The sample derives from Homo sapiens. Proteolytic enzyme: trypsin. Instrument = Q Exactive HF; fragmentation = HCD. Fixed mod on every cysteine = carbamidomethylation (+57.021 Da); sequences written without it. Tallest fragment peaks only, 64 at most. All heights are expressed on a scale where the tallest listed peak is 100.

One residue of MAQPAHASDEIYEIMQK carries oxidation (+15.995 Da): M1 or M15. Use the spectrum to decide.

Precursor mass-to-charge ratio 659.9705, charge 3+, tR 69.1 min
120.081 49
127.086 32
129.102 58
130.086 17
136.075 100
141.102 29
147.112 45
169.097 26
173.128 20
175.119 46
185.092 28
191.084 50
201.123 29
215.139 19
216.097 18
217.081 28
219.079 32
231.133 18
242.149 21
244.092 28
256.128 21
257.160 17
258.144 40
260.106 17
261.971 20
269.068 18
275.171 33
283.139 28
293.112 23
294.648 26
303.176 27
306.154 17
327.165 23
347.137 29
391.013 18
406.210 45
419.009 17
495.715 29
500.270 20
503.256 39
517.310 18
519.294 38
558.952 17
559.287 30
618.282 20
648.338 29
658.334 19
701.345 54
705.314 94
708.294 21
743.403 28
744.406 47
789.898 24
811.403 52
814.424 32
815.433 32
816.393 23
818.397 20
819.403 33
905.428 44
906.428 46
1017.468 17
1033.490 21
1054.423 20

A modification at M1 accounts for y3 at 406.210, y4 at 519.294 and y6 at 811.403, whereas one at M15 does not. M1 is the site: M(+15.99)AQPAHASDEIYEIMQK.

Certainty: 99%
Assignments:
imm(Y) 136.075
b7-H2O 705.314
y1-H2O 129.102
y6 811.403
a2 191.084
y3 406.210
y1 147.112
y2-NH3 258.144
y4 519.294
y2 275.171
b2 219.079
y5 648.338
b3 347.137
b3-CH4SO 283.139
y14++ 816.393
b10 1054.423
int(PAH) 306.154
y1-NH3 130.086
y2-H2O 257.160